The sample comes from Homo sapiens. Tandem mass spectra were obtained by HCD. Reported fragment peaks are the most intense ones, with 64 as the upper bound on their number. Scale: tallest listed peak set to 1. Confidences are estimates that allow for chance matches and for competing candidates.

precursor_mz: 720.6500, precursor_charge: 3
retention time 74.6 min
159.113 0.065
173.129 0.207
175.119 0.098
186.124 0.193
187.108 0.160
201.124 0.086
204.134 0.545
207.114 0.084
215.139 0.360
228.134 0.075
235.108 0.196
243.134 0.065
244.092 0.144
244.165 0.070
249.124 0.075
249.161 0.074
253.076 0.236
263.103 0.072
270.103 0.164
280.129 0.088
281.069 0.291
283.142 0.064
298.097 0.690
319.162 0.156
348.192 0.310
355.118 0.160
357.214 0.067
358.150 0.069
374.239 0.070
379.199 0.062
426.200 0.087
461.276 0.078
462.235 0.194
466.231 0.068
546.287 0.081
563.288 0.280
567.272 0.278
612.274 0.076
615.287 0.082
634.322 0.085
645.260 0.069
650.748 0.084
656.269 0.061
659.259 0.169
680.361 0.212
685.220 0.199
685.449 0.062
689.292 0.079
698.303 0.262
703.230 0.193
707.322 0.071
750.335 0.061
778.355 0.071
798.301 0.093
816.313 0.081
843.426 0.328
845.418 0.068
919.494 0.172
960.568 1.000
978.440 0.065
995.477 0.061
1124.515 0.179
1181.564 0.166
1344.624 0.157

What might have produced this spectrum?
C(+57.02)HGTC(+57.02)SIYGSGHYITFDGK [near certain]

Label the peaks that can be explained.
y2-H2O at 186.12; y2-NH3 at 187.11; y2 at 204.13; a2 at 270.10; b2 at 298.10; y3 at 319.16; b3 at 355.12; internal GHY at 358.15; y4 at 466.23; y5 at 567.27; b12^2 at 659.26; y6 at 680.36; b6-H2O at 685.22; b6 at 703.23; b7-H2O at 798.30; b7 at 816.31; y7 at 843.43; y11 at 1181.56; y12 at 1344.62

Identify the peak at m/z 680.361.
The peak at m/z 680.361 belongs to y6, i.e. the last 6 residues (ITFDGK), charge 1+.

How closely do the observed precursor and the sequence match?
The deviation from the calculated m/z of 720.6473 is +3.8 ppm.